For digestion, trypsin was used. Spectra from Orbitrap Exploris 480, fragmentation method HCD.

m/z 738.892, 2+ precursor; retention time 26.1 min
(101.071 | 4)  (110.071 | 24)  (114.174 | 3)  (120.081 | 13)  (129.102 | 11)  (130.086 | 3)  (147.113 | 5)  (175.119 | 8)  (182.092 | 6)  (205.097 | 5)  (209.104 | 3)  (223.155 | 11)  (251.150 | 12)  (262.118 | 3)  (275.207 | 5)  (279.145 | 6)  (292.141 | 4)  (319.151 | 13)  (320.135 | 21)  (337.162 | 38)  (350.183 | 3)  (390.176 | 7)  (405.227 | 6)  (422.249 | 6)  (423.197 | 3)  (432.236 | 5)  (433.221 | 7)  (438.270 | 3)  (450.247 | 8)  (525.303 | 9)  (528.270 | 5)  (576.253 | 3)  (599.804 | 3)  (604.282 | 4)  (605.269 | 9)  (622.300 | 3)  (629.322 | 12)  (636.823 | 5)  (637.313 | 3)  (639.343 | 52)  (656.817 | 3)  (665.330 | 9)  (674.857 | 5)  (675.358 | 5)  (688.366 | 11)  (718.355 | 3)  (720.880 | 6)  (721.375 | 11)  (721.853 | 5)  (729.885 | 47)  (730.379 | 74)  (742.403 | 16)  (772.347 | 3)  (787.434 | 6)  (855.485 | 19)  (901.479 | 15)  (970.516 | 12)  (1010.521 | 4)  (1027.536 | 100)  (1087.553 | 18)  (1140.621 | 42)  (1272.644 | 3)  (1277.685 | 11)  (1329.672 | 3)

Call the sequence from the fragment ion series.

The 2+ precursor ion, m/z 738.892, has neutral mass 1475.769 Da.

Series: y; read from: C-terminus; start: water plus a proton (19.018):
y1 175.119: +156.101 = R
y 528.270: +353.151 = a gap of unknown composition
y 629.322: +101.052 = T
y 742.403: +113.081 = L/I
y 855.485: +113.082 = L/I
y 970.516: +115.031 = D
y 1027.536: +57.020 = G
y 1140.621: +113.085 = L/I
y 1277.685: +137.064 = H
Spacing between the final y ion and MH+: 199.09 = a gap that fits A + Q (order open)

b ions: N-terminus first, starting mass one proton (1.007):
b 337.162: +336.155 = a gap of unknown composition
b 450.247: +113.085 = L/I
b 622.300: +172.053 = a gap that fits D + G (order open)

So far the sequence reads [gap 199.09]HLGDLLT[gap 353.151]R, with masses in place of the unread parts. Any L could be I.

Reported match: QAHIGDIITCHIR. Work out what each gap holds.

199.09 Da is QA, whose residues add up to 199.096.
353.151 Da is CHI, whose residues add up to 353.152.
Calculated mass 1475.767 Da; observed 1475.769 Da.

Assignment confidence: 99%
Fragment matches:
175.119 → y1 +R
528.270 → y4 +CHI
629.322 → y5 +T
742.403 → y6 +I
855.485 → y7 +I
970.516 → y8 +D
1027.536 → y9 +G
1140.621 → y10 +I
1277.685 → y11 +H
639.343 → y11^2
674.857 → y12^2 +A
337.162 → b3 +QAH
450.247 → b4 +I
622.300 → b6 +GD
182.092 → b2-H2O
319.151 → b3-H2O
320.135 → b3-NH3
432.236 → b4-H2O
433.221 → b4-NH3
604.282 → b6-H2O
605.269 → b6-NH3
718.355 → b7-NH3
101.071 → a1
422.249 → a4
729.885 → precursor-H2O^2
730.379 → precursor-NH3^2
209.104 → AH internal
223.155 → HI-CO internal
251.150 → HI internal
423.197 → HIGD internal
110.071 → imm. H
675.358 → y12^2 13C
Likely interfering peptide: FGGQWNVYSYKK, 2+, precursor 738.87. Ions: y1 147.113, b2 205.097, b3 262.118, y2 275.207, b4 390.176, y3 438.270, y4 525.303, b5 576.253, y5 688.366, y6 787.434, y7 901.479, y8 1087.553, y10 1272.644